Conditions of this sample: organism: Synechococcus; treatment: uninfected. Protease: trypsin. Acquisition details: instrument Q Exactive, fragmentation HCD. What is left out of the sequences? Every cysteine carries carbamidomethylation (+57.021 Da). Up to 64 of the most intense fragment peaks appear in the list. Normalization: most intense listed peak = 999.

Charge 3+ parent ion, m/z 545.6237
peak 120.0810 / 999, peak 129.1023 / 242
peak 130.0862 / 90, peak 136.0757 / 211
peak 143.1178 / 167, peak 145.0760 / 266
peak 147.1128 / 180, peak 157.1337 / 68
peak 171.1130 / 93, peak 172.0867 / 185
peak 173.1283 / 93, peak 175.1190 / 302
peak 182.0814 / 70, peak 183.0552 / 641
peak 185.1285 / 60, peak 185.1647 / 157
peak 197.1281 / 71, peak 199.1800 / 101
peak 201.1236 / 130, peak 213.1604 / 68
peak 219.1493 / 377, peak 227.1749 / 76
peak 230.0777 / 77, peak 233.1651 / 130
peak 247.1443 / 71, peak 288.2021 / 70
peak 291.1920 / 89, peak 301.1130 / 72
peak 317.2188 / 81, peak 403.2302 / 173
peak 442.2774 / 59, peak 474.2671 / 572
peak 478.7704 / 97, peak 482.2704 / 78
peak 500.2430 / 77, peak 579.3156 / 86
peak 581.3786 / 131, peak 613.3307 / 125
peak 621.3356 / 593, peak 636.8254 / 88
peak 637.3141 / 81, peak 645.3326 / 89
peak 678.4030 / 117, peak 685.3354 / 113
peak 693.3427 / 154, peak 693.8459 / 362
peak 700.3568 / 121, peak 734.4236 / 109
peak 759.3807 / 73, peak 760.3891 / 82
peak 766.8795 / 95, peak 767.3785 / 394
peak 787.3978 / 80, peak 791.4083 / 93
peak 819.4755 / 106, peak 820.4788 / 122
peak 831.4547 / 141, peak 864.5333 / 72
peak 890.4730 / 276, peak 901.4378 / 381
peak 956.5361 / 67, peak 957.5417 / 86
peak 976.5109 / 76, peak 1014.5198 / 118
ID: LRDDLSSNLFAVER
P(correct): 0.99
Modified residues: none
Elemental formula: C70H115N21O24
Theoretical neutral mass: 1633.8424 Da
Mass error: +4.2 ppm
Bonds covered: 9 of 13
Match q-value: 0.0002
Neutral mass: 1633.849 Da
Residues the ladder does not order: L1-D4, V12-E13
Interpreted peaks: imm F = 120.0810, y1 = 175.1190, y3 = 403.2302, y4 = 474.2671, b4 = 500.2430, b5 = 613.3307, y5 = 621.3356, b6 = 700.3568, y6 = 734.4236, b7 = 787.3978, b8 = 901.4378, b9 = 1014.5198